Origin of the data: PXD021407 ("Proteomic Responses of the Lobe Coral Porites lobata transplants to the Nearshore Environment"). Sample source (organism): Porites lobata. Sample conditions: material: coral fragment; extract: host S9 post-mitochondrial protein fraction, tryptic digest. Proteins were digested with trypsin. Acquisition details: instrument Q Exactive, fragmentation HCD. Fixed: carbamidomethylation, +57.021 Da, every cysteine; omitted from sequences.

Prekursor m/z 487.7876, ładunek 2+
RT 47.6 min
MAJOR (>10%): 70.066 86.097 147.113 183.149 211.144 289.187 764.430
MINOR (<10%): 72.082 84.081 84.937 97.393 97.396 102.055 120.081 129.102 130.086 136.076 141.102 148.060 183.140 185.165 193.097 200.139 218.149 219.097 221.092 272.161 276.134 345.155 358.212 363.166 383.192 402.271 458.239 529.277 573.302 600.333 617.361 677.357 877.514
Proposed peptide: PIFQSIAAK
Confidence: secure
PTMs: none | Elemental formula: C46H75N11O12 | Cleavages seen: 7 of 8 | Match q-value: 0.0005 | Protein's organism: Porites lobata | Precursor neutral mass: 973.561 Da | Order not fixed by the main ion series: Q4-S5
Identified fragments: {"immonium P": 70.066, "immonium K-NH3": 84.081, "immonium L/I": 86.097, "immonium F": 120.081, "y1-H2O": 129.102, "y1-NH3": 130.086, "y1": 147.113, "a2": 183.149, "y2-H2O": 200.139, "b2": 211.144, "y2": 218.149, "y3-NH3": 272.161, "int(FQ)": 276.134, "y3": 289.187, "int(FQS-H2O)": 345.155, "b3": 358.212, "int(FQS)": 363.166, "y4": 402.271, "b5": 573.302, "y6-NH3": 600.333, "y6": 617.361, "y7": 764.430, "y8": 877.514}